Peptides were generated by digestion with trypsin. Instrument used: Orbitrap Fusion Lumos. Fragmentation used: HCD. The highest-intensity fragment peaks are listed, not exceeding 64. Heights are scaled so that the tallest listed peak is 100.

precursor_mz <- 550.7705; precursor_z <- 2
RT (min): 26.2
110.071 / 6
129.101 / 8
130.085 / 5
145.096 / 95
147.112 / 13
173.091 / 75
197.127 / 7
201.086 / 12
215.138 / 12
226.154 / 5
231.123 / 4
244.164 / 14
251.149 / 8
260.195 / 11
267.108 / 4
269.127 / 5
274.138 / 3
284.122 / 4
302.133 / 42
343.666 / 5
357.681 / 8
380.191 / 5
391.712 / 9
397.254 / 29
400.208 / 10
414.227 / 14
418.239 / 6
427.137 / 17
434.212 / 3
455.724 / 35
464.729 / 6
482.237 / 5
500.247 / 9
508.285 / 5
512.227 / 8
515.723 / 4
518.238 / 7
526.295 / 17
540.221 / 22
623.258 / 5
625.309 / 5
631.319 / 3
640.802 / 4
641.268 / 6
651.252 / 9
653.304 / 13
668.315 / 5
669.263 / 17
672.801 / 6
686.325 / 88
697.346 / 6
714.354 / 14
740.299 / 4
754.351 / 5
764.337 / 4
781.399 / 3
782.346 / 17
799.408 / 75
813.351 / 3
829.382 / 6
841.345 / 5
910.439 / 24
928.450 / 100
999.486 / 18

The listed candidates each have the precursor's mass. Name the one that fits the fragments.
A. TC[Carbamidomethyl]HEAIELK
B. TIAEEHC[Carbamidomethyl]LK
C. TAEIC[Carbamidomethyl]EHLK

Best fit: C
b and y ion matches: 5 for A, 8 for B and 15 for C.

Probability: 0.99
Peaks accounted for: 147.112 (y1), 260.195 (y2), 397.254 (y3), 526.295 (y4), 686.325 (y5), 343.666 (y5++), 799.408 (y6), 400.208 (y6++), 928.450 (y7), 464.729 (y7++), 999.486 (y8), 500.247 (y8++), 173.091 (b2), 302.133 (b3), 841.345 (b7), 129.101 (y1-H2O), 130.085 (y1-NH3), 508.285 (y4-H2O), 668.315 (y5-H2O), 781.399 (y6-H2O), 910.439 (y7-H2O), 455.724 (y7-H2O++), 284.122 (b3-H2O), 145.096 (a2), 274.138 (a3), 813.351 (a7), 201.086 (int. AE), 251.149 (int. HL), 267.108 (int. EH), 380.191 (int. EHL), 427.137 (int. C[Carbamidomethyl]EH), 540.221 (int. IC[Carbamidomethyl]EH), 110.071 (imm H)